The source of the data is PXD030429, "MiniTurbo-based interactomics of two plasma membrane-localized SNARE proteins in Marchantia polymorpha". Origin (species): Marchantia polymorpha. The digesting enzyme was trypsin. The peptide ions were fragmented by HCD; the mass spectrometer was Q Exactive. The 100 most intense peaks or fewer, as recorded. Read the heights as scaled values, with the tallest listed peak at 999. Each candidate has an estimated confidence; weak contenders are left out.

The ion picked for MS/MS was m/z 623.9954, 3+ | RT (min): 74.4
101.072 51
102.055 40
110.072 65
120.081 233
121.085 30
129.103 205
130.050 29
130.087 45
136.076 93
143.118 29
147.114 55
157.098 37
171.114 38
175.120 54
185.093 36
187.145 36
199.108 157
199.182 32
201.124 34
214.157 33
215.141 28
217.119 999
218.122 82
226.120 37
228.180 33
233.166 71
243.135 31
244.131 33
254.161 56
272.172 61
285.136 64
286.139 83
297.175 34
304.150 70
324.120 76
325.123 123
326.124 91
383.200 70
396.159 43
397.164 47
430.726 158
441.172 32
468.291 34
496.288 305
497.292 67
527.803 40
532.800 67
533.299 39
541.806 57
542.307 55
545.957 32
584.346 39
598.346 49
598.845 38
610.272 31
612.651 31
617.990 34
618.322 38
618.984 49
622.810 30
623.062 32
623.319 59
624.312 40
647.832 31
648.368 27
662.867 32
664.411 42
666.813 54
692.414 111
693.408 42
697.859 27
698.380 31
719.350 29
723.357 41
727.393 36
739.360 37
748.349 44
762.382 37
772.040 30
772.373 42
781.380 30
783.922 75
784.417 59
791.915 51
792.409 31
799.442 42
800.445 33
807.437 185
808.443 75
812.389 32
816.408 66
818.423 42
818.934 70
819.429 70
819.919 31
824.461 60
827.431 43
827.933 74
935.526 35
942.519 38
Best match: RPEIPVDKFIEAGNSPT (0.99)
Mods: none | Formula: C83H132N22O27 | Monoisotopic mass: 1868.9632 Da | Precursor error: +0.6 ppm | Bonds covered: 13 of 16 | Residues the ladder does not order: R1-P2, G13-N14, P16-T17
Ion assignments:
mz,ion
217.119,y2
304.150,y3
254.161,b2
383.200,b3
496.288,b4
297.175,b5++
692.414,b6
807.437,b7
935.526,b8
541.806,b9++
598.346,b10++
662.867,b11++
698.380,b12++
783.922,b14++
827.431,b15++
102.055,y1-H2O
199.108,y2-H2O
286.139,y3-H2O
532.800,b9-H2O++
818.423,b15-H2O++
818.934,b15-NH3++
468.291,a4
664.411,a6
617.990,parent-H2O+++
157.098,internal-SP-CO
185.093,internal-SP
215.141,internal-EI-CO
243.135,internal-EI
244.131,internal-DK
120.081,immonium F
121.085,immonium F 13C
218.122,y2 13C
497.292,b4 13C
533.299,b9-H2O++ 13C
542.307,b9++ 13C
598.845,b10++ 13C
618.322,parent-H2O+++ 13C
784.417,b14++ 13C
808.443,b7 13C
819.429,b15-NH3++ 13C
827.933,b15++ 13C